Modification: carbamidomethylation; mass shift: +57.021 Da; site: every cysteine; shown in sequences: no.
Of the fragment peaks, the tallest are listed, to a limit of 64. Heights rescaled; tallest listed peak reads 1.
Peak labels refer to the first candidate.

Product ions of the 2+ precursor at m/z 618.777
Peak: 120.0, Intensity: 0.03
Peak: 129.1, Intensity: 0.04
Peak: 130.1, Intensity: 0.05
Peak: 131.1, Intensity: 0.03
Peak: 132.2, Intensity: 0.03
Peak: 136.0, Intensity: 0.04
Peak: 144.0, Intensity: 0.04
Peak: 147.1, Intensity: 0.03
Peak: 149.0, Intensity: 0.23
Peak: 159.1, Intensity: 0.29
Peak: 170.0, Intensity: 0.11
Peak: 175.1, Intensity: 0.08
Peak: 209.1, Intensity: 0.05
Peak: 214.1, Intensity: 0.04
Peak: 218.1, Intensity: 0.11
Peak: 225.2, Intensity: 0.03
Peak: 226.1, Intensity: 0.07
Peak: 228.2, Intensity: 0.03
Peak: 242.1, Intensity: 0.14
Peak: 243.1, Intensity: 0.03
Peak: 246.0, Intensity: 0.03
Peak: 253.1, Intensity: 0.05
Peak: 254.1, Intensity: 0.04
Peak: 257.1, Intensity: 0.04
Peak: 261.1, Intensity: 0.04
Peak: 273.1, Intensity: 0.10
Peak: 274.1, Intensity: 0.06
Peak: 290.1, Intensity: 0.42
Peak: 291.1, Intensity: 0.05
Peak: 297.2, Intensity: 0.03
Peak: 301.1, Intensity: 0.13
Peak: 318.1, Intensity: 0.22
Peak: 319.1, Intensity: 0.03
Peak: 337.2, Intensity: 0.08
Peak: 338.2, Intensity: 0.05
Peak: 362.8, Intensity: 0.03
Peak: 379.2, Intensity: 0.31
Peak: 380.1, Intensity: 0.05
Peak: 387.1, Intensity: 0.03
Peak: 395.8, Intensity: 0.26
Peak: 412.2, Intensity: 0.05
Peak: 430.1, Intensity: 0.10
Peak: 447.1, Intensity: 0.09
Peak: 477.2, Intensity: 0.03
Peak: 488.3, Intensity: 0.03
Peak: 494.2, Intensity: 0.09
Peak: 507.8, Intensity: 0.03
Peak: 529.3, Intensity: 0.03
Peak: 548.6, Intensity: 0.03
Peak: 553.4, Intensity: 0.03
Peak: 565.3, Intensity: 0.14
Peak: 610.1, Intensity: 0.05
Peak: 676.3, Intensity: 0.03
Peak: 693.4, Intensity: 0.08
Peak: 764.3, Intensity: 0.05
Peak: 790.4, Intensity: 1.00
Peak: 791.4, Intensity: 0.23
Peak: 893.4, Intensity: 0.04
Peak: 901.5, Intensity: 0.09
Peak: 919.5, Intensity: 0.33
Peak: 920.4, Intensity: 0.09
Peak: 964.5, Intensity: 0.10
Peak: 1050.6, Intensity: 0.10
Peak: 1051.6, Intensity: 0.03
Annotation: {"y1 +R": 175.1, "y3 +GF": 379.2, "y4 +D": 494.2, "y5 +A": 565.3, "y6 +Q": 693.4, "y7 +P": 790.4, "y7²⁺": 395.8, "y8 +E": 919.5, "y9 +M": 1050.6, "b2 +WM": 318.1, "b3 +E": 447.1, "y4-NH3": 477.2, "y6-NH3": 676.3, "y8-H2O": 901.5, "b2-NH3": 301.1, "b3-NH3": 430.1, "a2": 290.1, "y3 13C": 380.1, "y7 13C": 791.4, "y8 13C": 920.4, "y9 13C": 1051.6}
Peptide: WMEPQADGFR (99%)
Formula: C55H77N15O16S
Calculated monoisotopic mass: 1235.5393 Da
From protein: Catalase-peroxidase (katG, A0ABU5LLH5)
Residues: 575-584
Precursor neutral mass: 1235.539 Da
Order not fixed by the main ion series: G8-F9

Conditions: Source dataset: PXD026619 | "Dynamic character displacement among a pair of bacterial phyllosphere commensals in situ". Species listed for the study: Rhizobium sp. Leaf68 and Sphingomonas sp. Leaf257. The enzyme used for digestion was trypsin. Fragmentation: HCD; instrument: Orbitrap Fusion. Low-resolution MS/MS; allow 0.5 m/z on fragment masses.